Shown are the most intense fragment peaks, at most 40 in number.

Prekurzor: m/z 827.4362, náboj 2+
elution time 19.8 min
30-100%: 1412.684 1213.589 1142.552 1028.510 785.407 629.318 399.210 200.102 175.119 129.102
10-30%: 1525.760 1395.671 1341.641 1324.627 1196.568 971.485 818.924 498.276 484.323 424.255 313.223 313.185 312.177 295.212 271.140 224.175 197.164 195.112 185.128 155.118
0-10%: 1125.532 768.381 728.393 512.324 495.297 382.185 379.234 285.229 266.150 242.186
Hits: {"KLAQANGWGVMVSHR": "99%"}
Elemental formula: C72H116N24O19S
Calculated monoisotopic mass: 1652.8569 Da
Mass error: +0.6 ppm
Cleavages seen: 14 of 14
Protein match: Alpha-enolase (ENO1, P06733)
Organism: Homo sapiens
Annotation: [(1213.589, "y11"), (1142.552, "y10"), (785.407, "y7"), (175.119, "y1"), (1028.510, "y9"), (399.210, "y3"), (1412.684, "y13"), (629.318, "y5"), (200.102, "AQ internal"), (971.485, "y8"), (1341.641, "y12"), (818.924, "precursor-NH3(2+)"), (498.276, "y4"), (224.175, "b2-H2O"), (1525.760, "y14"), (313.223, "b3"), (424.255, "b4-NH3"), (312.177, "y2"), (185.128, "LA internal"), (271.140, "AQA internal"), (1324.627, "y12-NH3"), (295.212, "b3-H2O"), (1196.568, "y11-NH3"), (313.185, "LAQ internal"), (484.323, "a5"), (382.185, "y3-NH3"), (242.186, "b2"), (728.393, "y6"), (495.297, "b5-NH3"), (768.381, "y7-NH3"), (1125.532, "y10-NH3"), (512.324, "b5"), (285.229, "a3")]

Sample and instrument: Sample source (organism): Homo sapiens. Fragmentation was done with HCD.